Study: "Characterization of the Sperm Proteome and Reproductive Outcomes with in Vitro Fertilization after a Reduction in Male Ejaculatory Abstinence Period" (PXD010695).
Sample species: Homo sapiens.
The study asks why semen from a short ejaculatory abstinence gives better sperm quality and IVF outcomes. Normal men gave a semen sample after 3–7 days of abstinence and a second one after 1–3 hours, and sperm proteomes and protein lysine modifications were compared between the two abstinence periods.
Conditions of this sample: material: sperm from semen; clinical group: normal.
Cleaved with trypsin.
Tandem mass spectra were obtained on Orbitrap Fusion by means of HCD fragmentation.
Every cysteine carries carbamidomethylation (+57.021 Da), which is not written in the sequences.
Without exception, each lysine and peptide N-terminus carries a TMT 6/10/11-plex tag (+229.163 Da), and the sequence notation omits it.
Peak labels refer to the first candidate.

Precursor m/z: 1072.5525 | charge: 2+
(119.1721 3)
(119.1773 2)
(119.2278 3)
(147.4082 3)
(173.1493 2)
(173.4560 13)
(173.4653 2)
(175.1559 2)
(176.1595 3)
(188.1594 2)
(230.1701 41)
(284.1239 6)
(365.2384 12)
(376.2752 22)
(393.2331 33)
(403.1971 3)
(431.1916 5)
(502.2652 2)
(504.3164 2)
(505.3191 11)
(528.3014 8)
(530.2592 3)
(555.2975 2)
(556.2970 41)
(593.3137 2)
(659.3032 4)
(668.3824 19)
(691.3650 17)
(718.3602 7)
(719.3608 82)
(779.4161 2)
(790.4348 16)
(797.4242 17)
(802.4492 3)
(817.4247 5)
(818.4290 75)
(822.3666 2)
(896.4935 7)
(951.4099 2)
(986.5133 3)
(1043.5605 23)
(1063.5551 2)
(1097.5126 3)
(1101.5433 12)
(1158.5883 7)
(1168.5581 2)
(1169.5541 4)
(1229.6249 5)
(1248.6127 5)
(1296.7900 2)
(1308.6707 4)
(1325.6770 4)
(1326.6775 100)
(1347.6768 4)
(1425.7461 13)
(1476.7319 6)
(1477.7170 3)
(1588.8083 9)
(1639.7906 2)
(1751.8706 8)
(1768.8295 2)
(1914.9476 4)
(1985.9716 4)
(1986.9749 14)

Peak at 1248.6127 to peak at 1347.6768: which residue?
Spacing 99.0641 -> valine (V), residue mass 99.0684.

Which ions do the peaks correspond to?
230.1701 = tag ion, 284.1239 = internal PAD, 365.2384 = a1, 376.2752 = y1, 393.2331 = b1, 431.1916 = internal PADF, 505.3191 = y2, 528.3014 = a2, 530.2592 = internal PADFV, 556.2970 = b2, 659.3032 = internal PADFVE, 668.3824 = y3, 691.3650 = a3, 719.3608 = b3, 779.4161 = y4-H2O, 790.4348 = a4, 797.4242 = y4, 818.4290 = b4, 896.4935 = y5, 986.5133 = b6, 1043.5605 = y6, 1063.5551 = parent-H2O^2+, 1101.5433 = b7, 1158.5883 = y7, 1229.6249 = y8, 1248.6127 = b8, 1308.6707 = y9-H2O, 1326.6775 = y9, 1347.6768 = b9, 1425.7461 = y10, 1476.7319 = b10, 1588.8083 = y11, 1639.7906 = b11, 1751.8706 = y12, 1768.8295 = b12

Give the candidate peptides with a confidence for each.
YYYVPADFVEYEK
Probability correct: 0.99

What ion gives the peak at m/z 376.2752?
m/z 376.2752: y1, the last residue (K), charge 1+.

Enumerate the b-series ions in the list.
b1, b2, b3, b4, b6, b7, b8, b9, b10, b11 and b12.

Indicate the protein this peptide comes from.
Phosphorylase b kinase regulatory subunit beta (PHKB, Q93100), residues 409 to 421.